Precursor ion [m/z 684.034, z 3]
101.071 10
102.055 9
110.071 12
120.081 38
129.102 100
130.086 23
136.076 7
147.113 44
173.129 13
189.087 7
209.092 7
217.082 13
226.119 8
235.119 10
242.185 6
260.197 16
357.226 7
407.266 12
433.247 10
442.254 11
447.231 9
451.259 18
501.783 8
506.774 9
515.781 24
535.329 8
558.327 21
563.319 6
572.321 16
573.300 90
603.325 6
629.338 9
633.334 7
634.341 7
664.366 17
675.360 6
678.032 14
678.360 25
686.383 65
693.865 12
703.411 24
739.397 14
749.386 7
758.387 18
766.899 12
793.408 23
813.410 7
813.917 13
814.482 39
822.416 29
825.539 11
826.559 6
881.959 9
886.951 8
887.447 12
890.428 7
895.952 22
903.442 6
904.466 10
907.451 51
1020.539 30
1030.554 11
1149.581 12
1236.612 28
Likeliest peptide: SLRTDLKSELNEEQFIK
Chance of being right: 99%
Could also be: none
Mods: none; Theoretical neutral mass: 2049.0742 Da; Bonds covered: 13 of 16; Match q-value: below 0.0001
Peak labels: 147.113 (y1 +K), 260.197 (y2 +I), 407.266 (y3 +F), 535.329 (y4 +Q), 664.366 (y5 +E), 793.408 (y6 +E), 907.451 (y7 +N), 1020.539 (y8 +L), 1149.581 (y9 +E), 1236.612 (y10 +S), 739.397 (y12++ +LK), 357.226 (b3 +SLR), 573.300 (b5 +TD), 686.383 (b6 +L), 814.482 (b7 +K), 451.259 (b8++ +S), 1030.554 (b9 +E), 515.781 (b9++), 572.321 (b10++ +L), 629.338 (b11++ +N), 693.865 (b12++ +E), 758.387 (b13++ +E), 822.416 (b14++ +Q), 895.952 (b15++ +F), 129.102 (y1-H2O), 130.086 (y1-NH3), 242.185 (y2-H2O), 890.428 (y7-NH3), 442.254 (b8-H2O++), 506.774 (b9-H2O++), 563.319 (b10-H2O++), 749.386 (b13-H2O++), 813.410 (b14-H2O++), 886.951 (b15-H2O++), 173.129 (a2), 678.032 (precursor-H2O+++), 678.360 (precursor-NH3+++), 189.087 (int(TD-CO)), 217.082 (int(TD)), 101.071 (immonium Q), 102.055 (immonium E), 120.081 (immonium F), 813.917 (b14-H2O++ M+1), 887.447 (b15-H2O++ M+1)

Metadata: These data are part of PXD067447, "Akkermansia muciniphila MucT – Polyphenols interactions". The sample was taken from Akkermansia muciniphila ATCC BAA-835. Experimental condition: strain: MucT (ATCC BAA-835); material: cells; medium: basal medium; treatment: vehicle control; time: 21 h. Digestion of the proteins employed trypsin. MS/MS on Orbitrap Exploris 480, fragmentation by HCD.